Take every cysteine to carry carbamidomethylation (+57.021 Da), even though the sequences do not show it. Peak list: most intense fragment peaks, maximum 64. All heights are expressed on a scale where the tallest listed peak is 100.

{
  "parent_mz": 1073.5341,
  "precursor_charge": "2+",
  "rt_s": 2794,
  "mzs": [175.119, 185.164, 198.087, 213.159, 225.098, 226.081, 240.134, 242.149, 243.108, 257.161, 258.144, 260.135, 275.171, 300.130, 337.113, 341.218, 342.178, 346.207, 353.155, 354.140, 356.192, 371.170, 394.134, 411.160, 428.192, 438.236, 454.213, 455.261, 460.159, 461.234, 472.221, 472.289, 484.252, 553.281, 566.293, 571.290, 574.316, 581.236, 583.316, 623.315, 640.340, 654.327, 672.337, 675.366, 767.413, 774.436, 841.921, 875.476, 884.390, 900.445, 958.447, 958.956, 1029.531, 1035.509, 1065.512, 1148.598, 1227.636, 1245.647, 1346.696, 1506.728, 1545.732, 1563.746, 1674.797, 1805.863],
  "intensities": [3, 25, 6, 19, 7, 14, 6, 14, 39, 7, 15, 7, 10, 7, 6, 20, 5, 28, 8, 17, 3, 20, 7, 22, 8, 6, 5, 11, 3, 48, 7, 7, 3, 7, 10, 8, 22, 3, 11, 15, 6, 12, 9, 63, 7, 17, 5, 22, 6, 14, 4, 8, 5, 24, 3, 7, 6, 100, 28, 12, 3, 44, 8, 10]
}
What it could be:
  VLQNQGCTPLCTVTLDAQK, probability 99%
Modified residues: only the fixed ones; Molecular formula: C89H152N26O31S2; Calculated monoisotopic mass: 2145.0558 Da; Error: -1.0 ppm; Matched intensity: 79%; Cleavages seen: 16 of 18; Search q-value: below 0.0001; Species: Phaeodactylum tricornutum
Marked peaks: a2 (185.164), b2 (213.159), int(LQ) (242.149), int(QN) (243.108), y2-H2O (257.161), y2-NH3 (258.144), y2 (275.171), int(NQG) (300.130), b3 (341.218), y3 (346.207), int(LQN) (356.192), int(QNQ) (371.170), b4-NH3 (438.236), b4 (455.261), int(NQGC) (460.159), y4 (461.234), int(CTPL) (472.221), int(LQNQ) (484.252), b5-NH3 (566.293), int(PLCTV) (571.290), y5 (574.316), b5 (583.316), b6-NH3 (623.315), b6 (640.340), int(PLCTVT) (672.337), y6 (675.366), y7 (774.436), y8 (875.476), b8-NH3 (884.390), y17-H2O 2+ (958.447), y17-H2O 2+ 13C (958.956), y9 (1035.509), y10 (1148.598), y11-H2O (1227.636), y11 (1245.647), y12 (1346.696), y13 (1506.728), y14-H2O (1545.732), y14 (1563.746), y16 (1805.863)

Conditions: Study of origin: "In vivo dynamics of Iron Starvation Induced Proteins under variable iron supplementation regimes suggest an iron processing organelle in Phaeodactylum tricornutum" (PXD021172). organism=Phaeodactylum tricornutum. The study follows the in vivo localisation of fluorescently tagged iron starvation induced proteins in the diatom Phaeodactylum tricornutum under different iron sources and iron status. A global proteomic analysis compared iron-deficient cells with iron-deficient cells exposed to the siderophore-analogue gallium-desferrichrome (Ga(III)-DFCH) to identify cellular responses to siderophores. The sample: material: cells. Digestion enzyme: trypsin. Measured on Q Exactive Plus.